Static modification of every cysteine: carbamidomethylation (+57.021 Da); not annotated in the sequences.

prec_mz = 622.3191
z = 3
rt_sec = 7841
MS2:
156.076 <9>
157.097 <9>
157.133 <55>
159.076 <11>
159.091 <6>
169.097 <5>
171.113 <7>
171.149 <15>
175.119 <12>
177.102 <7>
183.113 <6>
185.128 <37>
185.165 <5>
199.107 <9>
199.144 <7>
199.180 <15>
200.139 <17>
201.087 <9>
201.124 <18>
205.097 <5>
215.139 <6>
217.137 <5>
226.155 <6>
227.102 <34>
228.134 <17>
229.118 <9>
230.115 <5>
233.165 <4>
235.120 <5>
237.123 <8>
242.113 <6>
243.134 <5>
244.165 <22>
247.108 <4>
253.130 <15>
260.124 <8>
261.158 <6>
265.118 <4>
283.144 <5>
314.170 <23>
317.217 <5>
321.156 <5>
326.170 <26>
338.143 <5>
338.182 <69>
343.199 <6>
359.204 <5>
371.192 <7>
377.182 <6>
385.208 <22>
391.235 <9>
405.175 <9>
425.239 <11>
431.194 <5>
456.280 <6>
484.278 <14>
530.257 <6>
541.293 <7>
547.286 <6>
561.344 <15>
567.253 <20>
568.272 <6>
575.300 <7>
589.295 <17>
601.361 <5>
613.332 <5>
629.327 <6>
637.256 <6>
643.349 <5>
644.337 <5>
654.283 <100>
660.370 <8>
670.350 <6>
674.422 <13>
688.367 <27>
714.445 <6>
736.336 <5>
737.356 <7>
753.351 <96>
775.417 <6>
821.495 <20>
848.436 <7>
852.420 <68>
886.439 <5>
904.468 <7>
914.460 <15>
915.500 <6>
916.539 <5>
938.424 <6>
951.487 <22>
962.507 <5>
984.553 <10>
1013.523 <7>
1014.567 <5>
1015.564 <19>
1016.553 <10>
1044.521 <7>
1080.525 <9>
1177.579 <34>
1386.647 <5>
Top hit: ALEAVGFPEVVVSNDYR, probability 0.99
PTMs: none
Formula: C84H129N21O27
Monoisotopic mass: 1863.9367 Da
Precursor mass error: -0.6 ppm
Backbone bonds with an ion: 14 of 16
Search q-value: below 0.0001
Residues the ladder does not order: A1-L2, N14-D15
Labelled peaks: y1 (175.119), y2 (338.182), y4 (567.253), y5 (654.283), y6 (753.351), y6^2 (377.182), y7 (852.420), y8 (951.487), y9 (1080.525), y10 (1177.579), y10^2 (589.295), b2 (185.128), b3 (314.170), b4 (385.208), b5 (484.278), b6 (541.293), b7 (688.367), b9 (914.460), b10 (1013.523), y2-NH3 (321.156), y5-NH3 (637.256), b7-H2O (670.350), a2 (157.133), a5 (456.280), a7 (660.370), int(VG) (157.097), int(AV) (171.113), int(VV-CO) (171.149), int(GF-CO) (177.102), int(PE-CO) (199.107), int(VV) (199.144), int(EA) (201.087), int(EV-CO) (201.124), int(GF) (205.097), int(LE-CO) (215.139), int(PE) (227.102), int(AVG) (228.134), int(EV) (229.118), int(LE) (243.134), int(PEV) (326.170), int(PEVV) (425.239), int(GFPE) (431.194)

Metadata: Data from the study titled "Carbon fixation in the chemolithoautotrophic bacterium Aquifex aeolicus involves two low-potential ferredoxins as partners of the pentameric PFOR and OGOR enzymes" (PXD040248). Derived from Aquifex aeolicus. Experimental condition: strain: VF5; material: cells; medium: SME mineral medium with thiosulfate under H2/CO2; time: late exponential phase; extract: total protein extract (5% SDS), S-Trap digestion. Digestion enzyme: trypsin. For these measurements the instrument was Q Exactive and fragmentation was done by HCD.